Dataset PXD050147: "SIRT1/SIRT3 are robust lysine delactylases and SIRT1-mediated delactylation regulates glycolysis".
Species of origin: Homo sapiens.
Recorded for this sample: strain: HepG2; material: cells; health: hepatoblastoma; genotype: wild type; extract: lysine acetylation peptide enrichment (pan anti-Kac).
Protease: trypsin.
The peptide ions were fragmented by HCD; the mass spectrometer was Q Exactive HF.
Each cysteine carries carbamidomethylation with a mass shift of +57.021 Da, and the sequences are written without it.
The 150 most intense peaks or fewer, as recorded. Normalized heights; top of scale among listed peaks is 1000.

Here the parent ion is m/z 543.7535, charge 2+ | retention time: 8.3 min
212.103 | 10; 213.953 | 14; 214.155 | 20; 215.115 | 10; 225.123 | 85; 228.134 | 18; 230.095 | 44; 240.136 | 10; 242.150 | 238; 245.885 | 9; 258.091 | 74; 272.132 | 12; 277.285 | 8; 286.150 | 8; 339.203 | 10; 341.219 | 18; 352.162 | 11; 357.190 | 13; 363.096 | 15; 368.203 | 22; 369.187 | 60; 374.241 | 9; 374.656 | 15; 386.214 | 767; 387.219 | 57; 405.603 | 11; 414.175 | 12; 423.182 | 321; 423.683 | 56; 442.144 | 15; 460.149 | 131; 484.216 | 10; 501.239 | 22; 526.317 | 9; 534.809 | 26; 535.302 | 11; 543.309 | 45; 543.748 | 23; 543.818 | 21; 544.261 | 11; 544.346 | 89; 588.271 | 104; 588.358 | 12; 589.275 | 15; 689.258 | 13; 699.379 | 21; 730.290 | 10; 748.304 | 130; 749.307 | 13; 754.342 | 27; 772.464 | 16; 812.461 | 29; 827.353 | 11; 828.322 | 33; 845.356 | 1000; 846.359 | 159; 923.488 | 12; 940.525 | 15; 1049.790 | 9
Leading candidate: AK(ac)PCSDPNR
Conf.: 0.98
PTMs: acetylation on K2 | Molecular formula: C43H71N15O16S | Monoisotopic mass: 1085.4924 Da | Precursor mass error: +0.0 ppm | Matched intensity: 86% | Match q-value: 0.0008 | Residues the ladder does not order: A1-K2, P7-R9
Peak identities: 212.103 = internal PN | 214.155 = a2 | 225.123 = b2-NH3 | 230.095 = internal PC-CO | 242.150 = b2 | 258.091 = internal PC | 272.132 = y2-NH3 | 339.203 = b3 | 363.096 = internal CSD | 368.203 = y3-H2O | 369.187 = y3-NH3 | 374.656 = y6²⁺ | 386.214 = y3 | 387.219 = y3+i | 414.175 = y7-H2O²⁺ | 423.182 = y7²⁺ | 423.683 = y7²⁺+i | 460.149 = internal PCSD | 484.216 = y4-NH3 | 501.239 = y4 | 588.271 = y5 | 589.275 = y5+i | 730.290 = y6-H2O | 748.304 = y6 | 749.307 = y6+i | 827.353 = y7-H2O | 828.322 = y7-NH3 | 845.356 = y7 | 846.359 = y7+i